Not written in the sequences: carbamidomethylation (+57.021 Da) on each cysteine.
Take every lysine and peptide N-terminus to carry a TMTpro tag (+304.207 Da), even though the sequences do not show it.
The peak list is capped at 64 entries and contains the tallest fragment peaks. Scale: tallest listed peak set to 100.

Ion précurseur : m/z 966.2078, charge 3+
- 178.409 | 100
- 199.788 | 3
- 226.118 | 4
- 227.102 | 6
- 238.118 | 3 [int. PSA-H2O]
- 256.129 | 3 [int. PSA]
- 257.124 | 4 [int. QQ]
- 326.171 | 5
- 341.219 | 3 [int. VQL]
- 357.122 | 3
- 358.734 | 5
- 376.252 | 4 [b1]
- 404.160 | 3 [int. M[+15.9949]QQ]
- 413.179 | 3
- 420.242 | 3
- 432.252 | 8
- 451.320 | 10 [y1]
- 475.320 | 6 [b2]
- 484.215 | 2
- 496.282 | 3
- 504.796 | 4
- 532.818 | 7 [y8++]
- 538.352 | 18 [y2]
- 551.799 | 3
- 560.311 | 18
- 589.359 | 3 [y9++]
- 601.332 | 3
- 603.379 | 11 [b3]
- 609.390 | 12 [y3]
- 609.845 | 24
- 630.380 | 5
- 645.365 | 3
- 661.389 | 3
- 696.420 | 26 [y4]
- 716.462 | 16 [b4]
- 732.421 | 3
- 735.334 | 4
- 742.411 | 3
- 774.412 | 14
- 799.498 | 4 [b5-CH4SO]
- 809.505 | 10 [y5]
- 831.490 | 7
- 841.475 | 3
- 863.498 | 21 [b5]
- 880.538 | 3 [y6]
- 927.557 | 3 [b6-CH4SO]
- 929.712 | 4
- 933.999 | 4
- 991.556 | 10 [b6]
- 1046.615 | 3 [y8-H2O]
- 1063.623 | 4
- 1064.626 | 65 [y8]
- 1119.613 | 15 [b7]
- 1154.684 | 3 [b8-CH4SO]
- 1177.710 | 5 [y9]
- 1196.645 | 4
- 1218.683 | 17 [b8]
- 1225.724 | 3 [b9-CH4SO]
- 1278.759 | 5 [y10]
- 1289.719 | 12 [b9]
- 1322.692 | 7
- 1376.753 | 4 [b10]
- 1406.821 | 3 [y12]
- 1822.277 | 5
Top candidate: AVQLM[+15.9949]QQVASNGATLPSALSASK
Confidence: near certain, 99%
Other contenders: none in contention
Modified residues: oxidation on M5; Formula: C112[13C]14H216N30[15N]4O40S; Mass error: +1.1 ppm; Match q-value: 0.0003; Source protein: BAR/IMD domain-containing adapter protein 2 (BAIAP2, Q9UQB8); Protein positions: 240-262; Organism: Homo sapiens; Measured neutral mass: 2895.602 Da

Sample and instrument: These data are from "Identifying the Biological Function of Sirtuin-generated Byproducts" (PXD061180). The sample was prepared from Homo sapiens. Sample conditions: strain: HCT116; material: cell lysate; extract: soluble fraction after 48-58 °C heat gradient; multiplexed treatments: water control, O-acetyl-ADP-ribose, ADP-ribose, nicotinamide, NAD, AMP (1 mM each). Proteolysis: trypsin. The instrument was Orbitrap Fusion Lumos, and the fragmentation method was HCD.